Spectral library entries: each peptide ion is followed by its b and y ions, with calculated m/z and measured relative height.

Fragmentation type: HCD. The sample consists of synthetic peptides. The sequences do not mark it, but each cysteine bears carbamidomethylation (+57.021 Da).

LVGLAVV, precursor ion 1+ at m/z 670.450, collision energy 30
553.371 969 [b6], 458.297 70 [y5], 454.302 999 [b5], 401.276 30 [y4], 383.265 310 [b4], 288.192 40 [y3], 270.181 220 [b3], 217.155 50 [y2], 213.160 100 [b2]

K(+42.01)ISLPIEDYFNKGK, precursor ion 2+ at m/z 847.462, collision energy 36
1410.726 210 [y12], 1323.694 30 [y11], 1210.610 689 [y10], 1113.557 100 [y9], 1000.473 180 [y8], 871.431 160 [y7], 756.404 270 [y6], 605.809 120 [y10^2+], 593.341 250 [y5], 446.272 290 [y4]
371.229 999 [b3], 332.229 140 [y3], 284.197 879 [b2], 204.134 150 [y2], 147.113 70 [y1]

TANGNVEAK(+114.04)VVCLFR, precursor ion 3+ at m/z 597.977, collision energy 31
1334.725 40 [y10], 1235.656 230 [y9], 1106.614 210 [y8], 1098.554 20 [b10], 1035.577 180 [y7], 999.485 30 [b9], 845.938 70 [y14^2+], 810.420 330 [y13^2+], 793.439 779 [y6], 757.348 70 [b8]
753.398 210 [y12^2+], 735.872 10 [b13^2+], 724.888 60 [y11^2+], 694.370 999 [y5], 686.310 40 [b7], 667.866 100 [y10^2+], 618.332 70 [y9^2+], 595.302 889 [y4], 557.268 80 [b6], 553.811 110 [y8^2+]
518.292 110 [y7^2+], 500.246 20 [b9^2+], 458.199 40 [b5], 435.271 170 [y3], 397.223 10 [y6^2+], 347.689 60 [y5^2+], 344.156 40 [b4], 322.187 180 [y2], 298.155 30 [y4^2+], 287.135 30 [b3]
175.119 160 [y1], 173.092 569 [b2]

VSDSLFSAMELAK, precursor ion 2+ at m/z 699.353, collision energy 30
1298.630 190 [y12], 1211.598 240 [y11], 1096.571 160 [y10], 1009.539 200 [y9], 896.455 999 [y8], 749.386 589 [y7], 662.354 160 [y6], 649.818 30 [y12^2+], 649.319 30 [b6], 591.317 110 [y5]
502.251 60 [b5], 460.277 80 [y4], 389.167 110 [b4], 331.234 120 [y3], 302.135 80 [b3], 218.150 90 [y2], 187.108 170 [b2], 147.113 80 [y1]

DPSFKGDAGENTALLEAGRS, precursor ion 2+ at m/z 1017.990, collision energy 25
1460.698 30 [y15], 1403.676 10 [y14], 1288.649 30 [y13], 1217.612 30 [y12], 1031.548 20 [y10], 965.469 30 [b19^2+], 960.477 999 [y19^2+], 917.505 10 [y9], 911.950 70 [y18^2+], 868.434 60 [y17^2+]
818.368 20 [b8], 816.457 10 [y8], 794.900 60 [y16^2+], 747.331 30 [b7], 745.420 10 [y7], 632.336 50 [y6], 575.282 20 [b5], 519.252 40 [y5], 447.187 20 [b4], 390.210 40 [y4]
319.172 10 [y3], 300.119 20 [b3]

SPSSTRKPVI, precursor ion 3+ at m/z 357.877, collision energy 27
887.531 180 [y8], 800.499 110 [y7], 713.467 40 [y6], 492.795 589 [y9^2+], 470.764 30 [b9^2+], 456.318 20 [y4], 444.269 999 [y8^2+], 400.753 120 [y7^2+], 357.237 20 [y6^2+], 328.223 50 [y3]
272.124 20 [b3], 231.170 20 [y2], 185.092 190 [b2], 132.102 200 [y1]

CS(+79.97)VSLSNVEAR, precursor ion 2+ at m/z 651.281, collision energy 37
974.527 140 [y9], 875.458 999 [y8], 788.426 360 [y7], 675.342 759 [y6], 588.310 180 [y5], 474.267 70 [y4], 438.233 30 [y8^2+], 427.105 10 [b3], 375.199 100 [y3], 328.036 60 [b2]
246.156 240 [y2], 175.119 220 [y1]

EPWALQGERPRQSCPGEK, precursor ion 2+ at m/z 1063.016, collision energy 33
1695.802 16 [b14], 1214.606 47 [y10], 1067.527 47 [b9], 1058.505 109 [y9], 998.495 999 [y17^2+], 989.963 640 [b17^2+], 949.968 47 [y16^2+], 925.442 78 [b16^2+], 856.928 31 [y15^2+], 848.405 78 [b14^2+]
805.351 16 [y7], 700.839 16 [y12^2+], 677.292 31 [y6], 607.807 31 [y10^2+], 597.303 16 [b5], 590.260 16 [y5], 484.219 47 [b4], 430.230 109 [y4]

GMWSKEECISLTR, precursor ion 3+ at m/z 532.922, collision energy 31
1222.610 40 [y10], 1135.578 40 [y9], 1007.483 260 [y8], 878.440 160 [y7], 848.361 40 [b7], 749.397 140 [y6], 719.318 20 [b6], 704.848 789 [y11^2+], 661.299 20 [b11^2+], 611.808 669 [y10^2+]
589.367 250 [y5], 568.292 360 [y9^2+], 504.699 10 [b8^2+], 476.283 999 [y4], 462.181 20 [b4], 389.251 190 [y3], 375.202 20 [y6^2+], 375.149 30 [b3], 295.187 10 [y5^2+], 276.167 140 [y2]
238.645 20 [y4^2+], 189.069 180 [b2], 175.119 90 [y1]

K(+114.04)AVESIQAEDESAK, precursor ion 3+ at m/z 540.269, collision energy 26
941.505 10 [b8], 877.390 420 [y8], 870.468 70 [b7], 749.331 999 [y7], 742.409 470 [b6], 678.294 380 [y6], 629.325 839 [b5], 593.291 20 [b10^2+], 549.251 200 [y5], 542.293 90 [b4]
495.741 20 [y9^2+], 471.256 50 [b8^2+], 439.199 140 [y8^2+], 435.738 110 [b7^2+], 434.225 70 [y4], 413.251 60 [b3], 375.169 60 [y7^2+], 371.708 80 [b6^2+], 339.651 20 [y6^2+], 315.166 30 [b5^2+]
314.182 30 [b2], 305.182 60 [y3], 218.150 20 [y2], 147.113 20 [y1]

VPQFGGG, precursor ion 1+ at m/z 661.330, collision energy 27
586.298 160 [b6], 562.262 999 [y6], 529.277 310 [b5], 472.255 569 [b4], 465.209 270 [y5], 337.151 80 [y4], 325.187 500 [b3], 197.128 150 [b2], 190.082 70 [y3], 133.061 20 [y2]

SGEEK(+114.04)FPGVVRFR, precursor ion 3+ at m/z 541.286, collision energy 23
792.352 80 [b6], 767.910 90 [y12^2+], 739.399 310 [y11^2+], 674.878 999 [y10^2+], 645.284 200 [b5], 610.357 709 [y9^2+], 489.288 759 [y8^2+], 415.753 400 [y7^2+], 403.146 130 [b4], 367.227 20 [y6^2+]
274.103 190 [b3], 145.061 160 [b2]